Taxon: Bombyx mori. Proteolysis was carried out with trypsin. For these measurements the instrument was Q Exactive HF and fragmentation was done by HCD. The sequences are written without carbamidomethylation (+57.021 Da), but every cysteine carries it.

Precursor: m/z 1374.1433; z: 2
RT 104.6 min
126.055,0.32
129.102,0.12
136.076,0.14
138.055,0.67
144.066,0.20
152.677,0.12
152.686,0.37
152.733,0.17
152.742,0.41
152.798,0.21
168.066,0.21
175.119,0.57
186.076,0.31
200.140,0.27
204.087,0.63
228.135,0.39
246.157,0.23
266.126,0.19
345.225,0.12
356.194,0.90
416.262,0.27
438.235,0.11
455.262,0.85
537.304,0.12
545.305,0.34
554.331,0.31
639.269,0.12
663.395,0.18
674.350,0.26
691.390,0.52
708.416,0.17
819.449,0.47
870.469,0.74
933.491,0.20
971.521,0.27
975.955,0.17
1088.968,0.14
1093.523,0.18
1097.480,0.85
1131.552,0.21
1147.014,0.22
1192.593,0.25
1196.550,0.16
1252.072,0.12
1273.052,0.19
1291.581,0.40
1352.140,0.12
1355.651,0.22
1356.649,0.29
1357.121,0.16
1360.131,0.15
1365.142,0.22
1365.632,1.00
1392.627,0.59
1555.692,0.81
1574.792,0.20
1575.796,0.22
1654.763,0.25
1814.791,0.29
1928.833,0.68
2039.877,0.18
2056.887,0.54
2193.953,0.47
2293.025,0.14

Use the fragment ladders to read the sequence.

Precursor: m/z 1374.1433; charge: 2+; neutral mass: 2746.272 Da.

The y ions, taken from the C-terminus, build up from water plus a proton (19.018):
y1 175.119: +156.101 = R
y2 246.157: +71.038 = A
y3 345.225: +99.068 = V
y4 416.262: +71.037 = A
y5 545.305: +129.043 = E
y6 674.350: +129.045 = E
y8 870.469: +196.119 = a mass that would fit P + V
y9 971.521: +101.052 = T
y10 1131.552: +160.031 = C(+57.02)
y11 1291.581: +160.029 = C(+57.02)
y12 1392.627: +101.046 = T
y13 1555.692: +163.065 = Y
y14 1654.763: +99.071 = V
y15 1814.791: +160.028 = C(+57.02)
y16 1928.833: +114.042 = N
y17 2056.887: +128.054 = Q
y18 2193.953: +137.066 = H
y19 2293.025: +99.072 = V
From the last y ion up to MH+: 454.25 = an unassigned stretch

b ladder (N-terminus first), start = proton (1.007):
b2 228.135: +227.128 = a mass that would fit A + R, or L/I + N, or Q + V
b3 356.194: +128.059 = Q
b4 455.262: +99.068 = V
b5 554.331: +99.069 = V
b6 691.390: +137.059 = H
b7 819.449: +128.059 = Q
b8 933.491: +114.042 = N
b9 1093.523: +160.032 = C(+57.02)
b10 1192.593: +99.070 = V
b11 1355.651: +163.058 = Y

What the steps support is [227.128]QVVHQNCVYTCCT[196.119]EEAVAR; they leave the rest open.

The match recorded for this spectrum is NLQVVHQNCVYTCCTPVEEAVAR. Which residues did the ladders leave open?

NL accounts for the 227.128 gap (calc. 227.127).
PV accounts for the 196.119 gap (calc. 196.121).
Its calculated mass is 2746.263 Da, and the precursor gives 2746.272.

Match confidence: 99%
Ion assignments: 136.076 -> immonium Y, 175.119 -> y1, 200.140 -> a2, 228.135 -> b2, 246.157 -> y2, 266.126 -> int HQ, 345.225 -> y3, 356.194 -> b3, 416.262 -> y4, 438.235 -> b4-NH3, 455.262 -> b4, 537.304 -> b5-NH3, 545.305 -> y5, 554.331 -> b5, 663.395 -> a6, 674.350 -> y6, 691.390 -> b6, 819.449 -> b7, 870.469 -> y8, 933.491 -> b8, 971.521 -> y9, 1088.968 -> y18-NH3^2+, 1093.523 -> b9, 1097.480 -> y18^2+, 1131.552 -> y10, 1147.014 -> y19^2+, 1192.593 -> b10, 1196.550 -> y20^2+, 1252.072 -> y21-NH3^2+, 1291.581 -> y11, 1355.651 -> b11, 1356.649 -> b11 13C, 1365.142 -> precursor-H2O^2+, 1365.632 -> precursor-NH3^2+, 1392.627 -> y12, 1555.692 -> y13, 1654.763 -> y14, 1814.791 -> y15, 1928.833 -> y16, 2039.877 -> y17-NH3, 2056.887 -> y17, 2193.953 -> y18, 2293.025 -> y19